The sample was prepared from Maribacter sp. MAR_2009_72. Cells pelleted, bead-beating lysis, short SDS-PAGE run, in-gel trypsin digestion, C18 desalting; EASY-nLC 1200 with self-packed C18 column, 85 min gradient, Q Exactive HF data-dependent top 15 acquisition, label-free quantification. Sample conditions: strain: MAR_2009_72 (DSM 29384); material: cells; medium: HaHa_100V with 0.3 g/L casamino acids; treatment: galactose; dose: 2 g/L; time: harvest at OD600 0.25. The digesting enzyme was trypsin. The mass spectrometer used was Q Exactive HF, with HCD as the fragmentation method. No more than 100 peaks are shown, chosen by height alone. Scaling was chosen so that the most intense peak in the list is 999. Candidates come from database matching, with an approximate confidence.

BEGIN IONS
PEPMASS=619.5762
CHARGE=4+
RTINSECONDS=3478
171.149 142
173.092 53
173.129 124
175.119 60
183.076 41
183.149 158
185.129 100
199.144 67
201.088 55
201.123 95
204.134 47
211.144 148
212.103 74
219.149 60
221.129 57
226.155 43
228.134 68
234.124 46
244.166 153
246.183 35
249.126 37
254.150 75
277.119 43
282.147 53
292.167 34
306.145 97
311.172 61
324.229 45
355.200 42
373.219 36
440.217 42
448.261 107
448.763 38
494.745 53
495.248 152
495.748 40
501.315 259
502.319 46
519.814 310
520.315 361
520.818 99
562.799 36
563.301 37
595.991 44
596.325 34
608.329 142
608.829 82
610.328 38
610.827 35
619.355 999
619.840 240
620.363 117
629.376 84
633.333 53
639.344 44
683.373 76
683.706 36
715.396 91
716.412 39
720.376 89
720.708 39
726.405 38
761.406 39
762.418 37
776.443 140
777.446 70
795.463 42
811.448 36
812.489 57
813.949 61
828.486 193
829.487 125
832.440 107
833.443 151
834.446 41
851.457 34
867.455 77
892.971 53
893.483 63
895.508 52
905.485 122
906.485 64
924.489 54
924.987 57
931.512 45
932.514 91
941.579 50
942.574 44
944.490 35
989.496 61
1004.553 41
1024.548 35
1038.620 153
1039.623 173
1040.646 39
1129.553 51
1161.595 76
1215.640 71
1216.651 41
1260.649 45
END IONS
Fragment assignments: 501.315 -> y4 | 629.376 -> y5 | 776.443 -> y6 | 905.485 -> y7 | 1004.553 -> y8 | 1215.640 -> y10 | 608.329 -> y10++ | 924.489 -> y15++ | 1024.548 -> y17++ | 683.373 -> y17+++ | 201.088 -> b2 | 1260.649 -> b11 | 183.076 -> b2-H2O | 282.147 -> b3-H2O | 1129.553 -> b10-H2O | 173.092 -> a2 | 311.172 -> int PNV | 440.217 -> int PNVE | 502.319 -> y4 iso1 | 608.829 -> y10++ iso1 | 683.706 -> y17+++ iso1 | 777.446 -> y6 iso1 | 906.485 -> y7 iso1 | 924.987 -> y15++ iso1 | 1216.651 -> y10 iso1
Matches:
- EAVQSIFDKELPNVEFQPTRK (confidence 0.99)
Elemental formula: C111H175N29O35
Monoisotopic mass: 2474.2805 Da
Share of listed intensity explained: 21%
Backbone bonds with an ion: 9 of 20
Observed mass: 2474.276 Da
Stretches of unproven order: E1-A2, V3-Q4, S5-I6, F7-L11, P12-N13, P18-K21